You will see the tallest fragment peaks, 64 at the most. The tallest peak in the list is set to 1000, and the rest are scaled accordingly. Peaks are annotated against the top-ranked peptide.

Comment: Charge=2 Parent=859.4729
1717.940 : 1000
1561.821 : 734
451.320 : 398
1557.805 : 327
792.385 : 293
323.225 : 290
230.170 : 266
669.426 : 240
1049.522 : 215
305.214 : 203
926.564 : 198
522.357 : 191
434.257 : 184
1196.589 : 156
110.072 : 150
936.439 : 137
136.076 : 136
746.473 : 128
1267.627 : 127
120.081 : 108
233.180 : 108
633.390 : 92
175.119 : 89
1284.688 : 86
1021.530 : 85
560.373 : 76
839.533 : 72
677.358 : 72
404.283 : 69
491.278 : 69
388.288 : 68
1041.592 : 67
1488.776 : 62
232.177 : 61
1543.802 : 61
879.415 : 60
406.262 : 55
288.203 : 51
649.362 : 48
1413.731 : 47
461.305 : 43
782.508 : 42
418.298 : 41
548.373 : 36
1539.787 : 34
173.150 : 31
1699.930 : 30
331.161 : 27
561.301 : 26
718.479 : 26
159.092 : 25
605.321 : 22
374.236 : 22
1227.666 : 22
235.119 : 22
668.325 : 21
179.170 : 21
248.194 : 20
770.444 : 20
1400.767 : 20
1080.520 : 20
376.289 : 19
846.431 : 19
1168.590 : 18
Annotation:
mz,ion
451.320,y1 +K[TMTpro]
522.357,y2 +A
669.426,y3 +F
782.508,y4 +I
839.533,y5 +G
926.564,y6 +S
1041.592,y7 +D
1227.666,y8 +W
1284.688,y9 +G
434.257,b1 +[TMTpro]-E
491.278,b2 +G
677.358,b3 +W
792.385,b4 +D
879.415,b5 +S
936.439,b6 +G
1049.522,b7 +I
1196.589,b8 +F
1267.627,b9 +A
406.262,a1
649.362,a3
1021.530,a7
1168.590,a8
1717.940,p
120.081,immonium F
159.092,immonium W
305.214,cleaved tag
Proposed peptide: [TMTpro]-EGWDSGIFAK[TMTpro]
ID confidence: 0.99
Competing matches: n/a
Molecular formula: C67[13C]14H122N14[15N]4O22
Calculated mass: 1716.9332 Da
Precursor error: -1.1 ppm
Share of listed intensity explained: 56%
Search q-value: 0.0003
Protein's organism: Python bivittatus

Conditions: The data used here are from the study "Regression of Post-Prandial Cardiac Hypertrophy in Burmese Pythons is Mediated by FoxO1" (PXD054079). Sample source (organism): Python bivittatus. The sample: material: heart ventricle tissue; mixed: pooled feeding timepoints (TMT multiplex). The sample was digested using trypsin. Instrument used: Q Exactive HF-X. Peaks come from MaxQuant's processed lists, in which most multiply charged fragments are given as 1+.